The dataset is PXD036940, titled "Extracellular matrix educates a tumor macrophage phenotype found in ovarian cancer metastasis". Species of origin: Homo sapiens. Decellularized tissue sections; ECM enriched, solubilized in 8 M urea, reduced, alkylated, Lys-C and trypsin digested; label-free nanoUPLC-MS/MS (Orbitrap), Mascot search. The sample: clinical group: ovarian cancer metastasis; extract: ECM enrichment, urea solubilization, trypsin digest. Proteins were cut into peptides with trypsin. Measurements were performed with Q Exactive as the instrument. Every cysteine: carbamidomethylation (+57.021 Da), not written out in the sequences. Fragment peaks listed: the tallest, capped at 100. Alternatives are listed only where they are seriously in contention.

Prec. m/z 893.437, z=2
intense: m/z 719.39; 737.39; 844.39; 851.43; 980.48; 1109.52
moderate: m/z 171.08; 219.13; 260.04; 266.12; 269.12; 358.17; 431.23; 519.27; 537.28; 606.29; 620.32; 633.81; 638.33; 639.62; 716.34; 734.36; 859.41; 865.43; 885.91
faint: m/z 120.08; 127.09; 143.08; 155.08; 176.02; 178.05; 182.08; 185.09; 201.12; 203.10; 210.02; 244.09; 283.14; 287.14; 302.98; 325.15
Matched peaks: 219.13 is y2, 519.27 is y5, 620.32 is y6, 266.12 is b2, 537.28 is b5, 638.33 is b6, 737.39 is b7, 851.43 is b8, 980.48 is b9, 1109.52 is b10, 201.12 is y2-H2O, 719.39 is b7-H2O, 185.09 is int TT-H2O, 203.10 is int TT, 244.09 is int NE, 269.12 is int QGT-H2O, 287.14 is int QGT
Assignment: HQGTITVNEEGTQATTV
Conf.: confident
Close rivals: none found
Share of listed intensity explained: 60%; Source protein: Heparin cofactor 2 (SERPIND1, P05546); Neutral mass: 1784.859 Da